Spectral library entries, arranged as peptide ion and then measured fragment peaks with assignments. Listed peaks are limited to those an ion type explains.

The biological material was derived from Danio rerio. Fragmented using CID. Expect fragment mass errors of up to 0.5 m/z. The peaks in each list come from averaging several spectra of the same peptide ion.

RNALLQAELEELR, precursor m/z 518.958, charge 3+
384.2 ... 32 b7++
417.2 ... 57 y3
430.2 ... 32 y7++
448.8 ... 47 b8++
494.2 ... 26 y8++
505.2 ... 100 b9++
513.0 ... 23 p-H2O+++
546.2 ... 94 y4
568.4 ... 39 b5
569.8 ... 59 b10++
634.8 ... 33 b11++
659.4 ... 64 y5
660.4 ... 28 y5 M+1
690.8 ... 55 b12++
696.4 ... 34 b6
788.4 ... 28 y6
859.4 ... 30 y7
Estimated confidence: 99%

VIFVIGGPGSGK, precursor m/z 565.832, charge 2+
204.2 ... 6 y2
213.0 ... 9 b2
291.2 ... 13 y3
360.4 ... 13 b3
431.4 ... 11 a4
445.2 ... 10 y5
459.4 ... 26 b4
502.4 ... 50 y6
503.4 ... 15 y6 M+1
516.4 ... 7 y11++
544.4 ... 4 a5
554.4 ... 5 b5-H2O
559.4 ... 100 y7
572.4 ... 12 b5
629.4 ... 37 b6
672.4 ... 43 y8
686.4 ... 7 b7
687.6 ... 3 b7 M+1
771.4 ... 11 y9
918.6 ... 33 y10
927.6 ... 12 b10
Estimated confidence: 99%